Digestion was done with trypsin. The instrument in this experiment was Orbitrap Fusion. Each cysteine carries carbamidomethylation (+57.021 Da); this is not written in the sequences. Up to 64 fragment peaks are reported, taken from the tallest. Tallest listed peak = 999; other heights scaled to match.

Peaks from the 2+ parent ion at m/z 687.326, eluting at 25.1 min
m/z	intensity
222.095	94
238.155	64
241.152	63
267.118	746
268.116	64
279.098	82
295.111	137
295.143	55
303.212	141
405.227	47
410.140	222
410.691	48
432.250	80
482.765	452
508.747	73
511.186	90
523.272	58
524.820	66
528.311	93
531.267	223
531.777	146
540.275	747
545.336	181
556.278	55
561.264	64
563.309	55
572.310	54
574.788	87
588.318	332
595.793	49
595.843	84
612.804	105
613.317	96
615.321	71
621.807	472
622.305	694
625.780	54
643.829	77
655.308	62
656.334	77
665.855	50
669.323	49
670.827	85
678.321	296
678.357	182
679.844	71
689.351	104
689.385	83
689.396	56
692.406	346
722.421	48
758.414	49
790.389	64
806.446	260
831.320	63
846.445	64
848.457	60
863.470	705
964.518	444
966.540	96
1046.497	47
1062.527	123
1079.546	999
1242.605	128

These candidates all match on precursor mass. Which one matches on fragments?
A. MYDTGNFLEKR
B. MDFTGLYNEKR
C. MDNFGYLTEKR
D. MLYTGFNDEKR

A
Matched fragment ions of the b and y series: 15 for A, 4 for B, 5 for C and 4 for D.

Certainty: very high
Peak labels: 267.12 a(2), 279.10 internal YD, 295.11 b(2), 303.21 y(2), 410.14 b(3), 432.25 y(3), 482.77 y(8)^2+, 511.19 b(4), 528.31 y(4)-NH3, 531.27 y(9)-H2O^2+, 540.28 y(9)^2+, 545.34 y(4), 612.80 y(10)-H2O^2+, 621.81 y(10)^2+, 622.31 y(10)^2+ M+1, 678.32 precursor-H2O^2+, 692.41 y(5), 806.45 y(6), 846.45 y(7)-NH3, 863.47 y(7), 964.52 y(8), 1062.53 y(9)-NH3, 1079.55 y(9), 1242.61 y(10)